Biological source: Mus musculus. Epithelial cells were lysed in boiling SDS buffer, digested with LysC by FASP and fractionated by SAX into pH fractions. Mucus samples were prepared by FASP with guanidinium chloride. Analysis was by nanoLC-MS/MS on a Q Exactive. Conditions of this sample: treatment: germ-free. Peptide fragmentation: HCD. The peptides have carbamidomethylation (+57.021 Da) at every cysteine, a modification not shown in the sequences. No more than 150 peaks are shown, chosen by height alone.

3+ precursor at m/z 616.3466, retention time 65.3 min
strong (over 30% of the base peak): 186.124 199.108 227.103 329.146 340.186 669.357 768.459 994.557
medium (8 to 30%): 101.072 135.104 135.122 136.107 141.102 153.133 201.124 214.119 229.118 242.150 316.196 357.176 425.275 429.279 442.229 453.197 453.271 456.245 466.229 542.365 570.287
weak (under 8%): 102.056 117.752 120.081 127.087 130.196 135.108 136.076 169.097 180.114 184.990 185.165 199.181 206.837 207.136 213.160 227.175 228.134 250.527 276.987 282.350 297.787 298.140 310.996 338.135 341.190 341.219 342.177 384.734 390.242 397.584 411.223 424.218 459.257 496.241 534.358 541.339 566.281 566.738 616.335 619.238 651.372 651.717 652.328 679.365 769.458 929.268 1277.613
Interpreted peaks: 153.133 -> y1 +K(+6.02) | 316.196 -> y2 +Y | 429.279 -> y3 +L | 542.365 -> y4 +L | 768.459 -> y6 +PE | 384.734 -> y6 2+ | 994.557 -> y8 +PE | 214.119 -> b2 +NV | 329.146 -> b3 +D | 442.229 -> b4 +L | 570.287 -> b5 +Q | 669.357 -> b6 +V | 135.122 -> y1-H2O | 136.107 -> y1-NH3 | 424.218 -> b4-H2O | 652.328 -> b6-NH3 | 186.124 -> a2 | 298.140 -> internal APE | 340.186 -> internal PEL | 341.219 -> internal LQV | 357.176 -> internal DLQ | 411.223 -> internal LAPE | 453.197 -> internal PEPE | 453.271 -> internal PELL | 456.245 -> internal VDLQ | 566.281 -> internal PEPEL | 616.335 -> internal PELLY | 679.365 -> internal PEPELL | 101.072 -> imm(Q) | 102.056 -> imm(E) | 136.076 -> imm(Y) | 341.190 -> internal PEL iso1 | 769.458 -> y6 iso1
Peptide: NVDLQVLAPEPELLYK(+6.02)
ID confidence: 99%
Mods: a heavy SILAC label on K16
Formula: C79[13C]6H137N19O26
Monoisotopic mass: 1846.0183 Da
Precursor mass error: -0.2 ppm
Intensity explained: 61%
Protein: Polymeric immunoglobulin receptor (Pigr, O70570)
Position in protein: 232-247
Organism: Mus musculus
Neutral mass: 1846.018 Da
Residues whose order the peaks leave open: N1-V2, L7-A8, P9-E10, P11-E12